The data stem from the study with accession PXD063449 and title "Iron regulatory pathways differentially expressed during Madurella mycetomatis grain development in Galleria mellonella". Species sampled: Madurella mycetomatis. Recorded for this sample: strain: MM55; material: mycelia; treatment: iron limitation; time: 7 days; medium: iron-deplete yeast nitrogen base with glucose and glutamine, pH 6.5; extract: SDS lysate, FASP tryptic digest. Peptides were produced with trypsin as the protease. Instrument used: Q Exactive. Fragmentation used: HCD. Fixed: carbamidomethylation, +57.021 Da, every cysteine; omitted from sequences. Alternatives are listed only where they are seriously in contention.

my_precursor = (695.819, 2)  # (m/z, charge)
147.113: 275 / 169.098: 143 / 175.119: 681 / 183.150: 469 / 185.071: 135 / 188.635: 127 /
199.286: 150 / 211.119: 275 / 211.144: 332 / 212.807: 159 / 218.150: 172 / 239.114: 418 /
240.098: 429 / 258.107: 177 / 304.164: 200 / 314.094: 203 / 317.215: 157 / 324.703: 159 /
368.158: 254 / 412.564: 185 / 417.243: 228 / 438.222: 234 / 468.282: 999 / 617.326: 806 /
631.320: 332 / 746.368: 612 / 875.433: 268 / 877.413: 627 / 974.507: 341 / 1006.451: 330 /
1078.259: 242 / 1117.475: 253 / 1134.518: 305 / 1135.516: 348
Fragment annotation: y1 +R at 175.12 | y2 +E at 304.16 | y3 +I at 417.24 | y5 +AE at 617.33 | y6 +E at 746.37 | y7 +M at 877.41 | y8 +E at 1006.45 | y9 +Q at 1134.52 | y9-NH3 at 1117.48 | b2-H2O at 239.11 | b2-NH3 at 240.10 | b3-NH3 at 368.16 | QE internal at 258.11 | y9 iso1 at 1135.52
Top hit: QQQEMEAEIER
Est. probability: 99%
Mods: none | Chemical formula: C55H91N17O23S | Monoisotopic mass: 1389.6194 Da | Explained intensity: 51% | Bonds covered: 8 of 10 | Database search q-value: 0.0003 | Residues whose order the peaks leave open: A7-E8